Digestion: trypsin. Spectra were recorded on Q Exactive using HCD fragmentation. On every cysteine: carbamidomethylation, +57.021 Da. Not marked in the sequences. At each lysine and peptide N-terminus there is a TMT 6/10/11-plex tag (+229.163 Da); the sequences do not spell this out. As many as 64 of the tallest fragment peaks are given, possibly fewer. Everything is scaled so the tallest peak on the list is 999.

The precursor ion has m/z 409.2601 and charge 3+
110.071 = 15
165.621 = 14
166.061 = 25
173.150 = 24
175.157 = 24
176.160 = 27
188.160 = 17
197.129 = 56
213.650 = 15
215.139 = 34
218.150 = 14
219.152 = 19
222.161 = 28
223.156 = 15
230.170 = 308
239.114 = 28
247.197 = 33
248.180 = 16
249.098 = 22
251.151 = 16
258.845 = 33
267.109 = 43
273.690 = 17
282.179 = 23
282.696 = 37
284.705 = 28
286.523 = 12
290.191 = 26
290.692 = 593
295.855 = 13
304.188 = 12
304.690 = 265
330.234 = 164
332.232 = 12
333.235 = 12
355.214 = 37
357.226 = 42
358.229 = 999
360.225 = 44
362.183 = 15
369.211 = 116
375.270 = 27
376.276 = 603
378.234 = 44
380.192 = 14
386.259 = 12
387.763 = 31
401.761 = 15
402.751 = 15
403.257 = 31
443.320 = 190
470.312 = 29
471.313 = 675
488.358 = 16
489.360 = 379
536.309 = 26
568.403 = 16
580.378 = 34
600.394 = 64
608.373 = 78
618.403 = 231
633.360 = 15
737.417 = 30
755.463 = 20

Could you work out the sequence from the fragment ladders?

The precursor m/z of 409.2601 at charge 3+ translates to a neutral mass of 1224.758 Da.

y series, C-terminal residue first, counted from water plus a proton (19.018):
y1 376.276: +357.258 = K(+229.16)
y2 489.360: +113.084 = L/I
y3 618.403: +129.043 = E
y4 755.463: +137.060 = H
Step from the final y ion to the whole peptide (MH+): 470.30 = a gap that could be L/I + Q, after taking off the terminal +229.16

With a proton (1.007) as the starting point, the b ladder from the N-terminus reads:
b? 358.229: +357.222 = a gap that could be Q, or A + G, after taking off the terminal +229.16
b? 471.313: +113.084 = L/I
b? 608.373: +137.060 = H
b? 737.417: +129.044 = E
Remainder from the last b ion to MH+ minus water: 470.34 = a gap that could be K(+229.16) + L/I

That gives {357.222}LHELK; these steps do not settle the rest. Mass does not tell L from I, so L stands for either.

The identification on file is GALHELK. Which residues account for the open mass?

357.222 Da is (+229.16)-GA, whose residues add up to 357.222.
Peptide mass: 1224.760 Da (calculated).

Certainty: 0.99
Peak labels:
  110.07 imm(H)
  223.16 internal LH-CO
  230.17 cleaved tag
  239.11 internal HE-CO
  249.10 internal HE-H2O
  251.15 internal LH
  267.11 internal HE
  304.69 b4²⁺
  330.23 a2
  358.23 b2
  362.18 internal LHE-H2O
  369.21 b5²⁺
  376.28 y1
  378.23 y4²⁺
  380.19 internal LHE
  403.26 p-H2O³⁺
  443.32 a3
  471.31 b3
  489.36 y2
  580.38 a4
  600.39 y3-H2O
  608.37 b4
  618.40 y3
  737.42 b5
  755.46 y4